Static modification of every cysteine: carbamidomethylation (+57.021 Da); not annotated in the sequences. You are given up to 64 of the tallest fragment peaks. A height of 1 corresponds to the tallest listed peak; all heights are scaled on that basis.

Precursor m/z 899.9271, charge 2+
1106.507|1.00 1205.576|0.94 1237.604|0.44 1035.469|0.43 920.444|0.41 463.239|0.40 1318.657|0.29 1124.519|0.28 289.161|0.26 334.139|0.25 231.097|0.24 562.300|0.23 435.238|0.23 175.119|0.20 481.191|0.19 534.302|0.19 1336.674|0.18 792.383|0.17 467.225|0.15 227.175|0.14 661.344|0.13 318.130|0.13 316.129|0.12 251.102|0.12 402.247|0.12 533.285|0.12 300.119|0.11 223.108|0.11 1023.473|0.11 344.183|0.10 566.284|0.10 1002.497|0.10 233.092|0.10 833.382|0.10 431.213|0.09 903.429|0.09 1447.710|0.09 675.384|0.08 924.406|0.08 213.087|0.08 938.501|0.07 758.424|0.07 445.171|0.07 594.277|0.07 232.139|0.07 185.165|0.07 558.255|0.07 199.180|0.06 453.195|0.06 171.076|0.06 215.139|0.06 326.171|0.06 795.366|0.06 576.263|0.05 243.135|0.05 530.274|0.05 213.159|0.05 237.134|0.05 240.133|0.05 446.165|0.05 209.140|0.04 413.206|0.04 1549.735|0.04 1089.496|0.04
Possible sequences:
1. YSTEIVADQMQMLGGR (almost certain, 99%)
Calculated mass: 1797.8390 Da | Bonds covered: 14 of 15 | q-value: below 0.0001 | Residues whose order the peaks leave open: Y1-S2
What each peak is: y10 (1106.51); y11 (1205.58); y9 (1035.47); y8 (920.44); y12 (1318.66); y3 (289.16); b3-H2O (334.14); internal-TE (231.10); y1 (175.12); b4 (481.19); y7 (792.38); y6 (661.34); internal-STE (318.13); b2 (251.10); y4 (402.25); y5 (533.29); internal-STE-H2O (300.12); a2 (223.11); internal-TEI (344.18); a5 (566.28); b2-H2O (233.09); internal-STEI (431.21); y13 (1447.71); internal-TE-H2O (213.09); b5 (594.28); y2 (232.14); internal-IV-CO (185.17); a4 (453.20); internal-EI-CO (215.14); internal-TEI-H2O (326.17); b5-H2O (576.26); internal-EI (243.14); internal-IV (213.16)

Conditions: The biological source of the sample is Cupriavidus metallidurans CH34. Sample details: medium: Tris-buffered mineral salt medium with sodium gluconate. The peptides come from proteins digested with trypsin. Acquired on Orbitrap Exploris 480 with HCD.